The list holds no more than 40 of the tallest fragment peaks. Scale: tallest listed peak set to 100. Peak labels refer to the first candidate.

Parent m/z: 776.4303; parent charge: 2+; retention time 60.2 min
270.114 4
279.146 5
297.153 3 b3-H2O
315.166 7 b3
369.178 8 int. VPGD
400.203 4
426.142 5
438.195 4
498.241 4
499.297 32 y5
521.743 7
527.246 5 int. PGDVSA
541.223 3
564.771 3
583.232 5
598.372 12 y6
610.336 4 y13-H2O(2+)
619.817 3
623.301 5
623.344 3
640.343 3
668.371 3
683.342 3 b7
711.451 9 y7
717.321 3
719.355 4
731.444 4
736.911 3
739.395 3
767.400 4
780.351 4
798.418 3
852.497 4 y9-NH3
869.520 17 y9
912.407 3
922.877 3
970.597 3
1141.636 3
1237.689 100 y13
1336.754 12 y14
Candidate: NTVPGDVSALVPGGLR - 90%
Modifications: none
Calculated monoisotopic mass: 1550.8417 Da
Error: +2.8 ppm
Intensity explained: 68%
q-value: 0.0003
From protein: Serine hydroxymethyltransferase (shmt, Q8W4V3)
Location: 422-437
Protein's organism: Chlamydomonas reinhardtii
Precursor neutral mass: 1550.846 Da
Residues the ladder does not order: N1-T2, P4-V7, S8-A9, P12-R16

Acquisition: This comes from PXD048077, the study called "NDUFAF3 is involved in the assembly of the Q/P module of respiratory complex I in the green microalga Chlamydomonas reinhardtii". This one is from Chlamydomonas reinhardtii. Proteolysis: trypsin. Spectra were acquired on Q Exactive.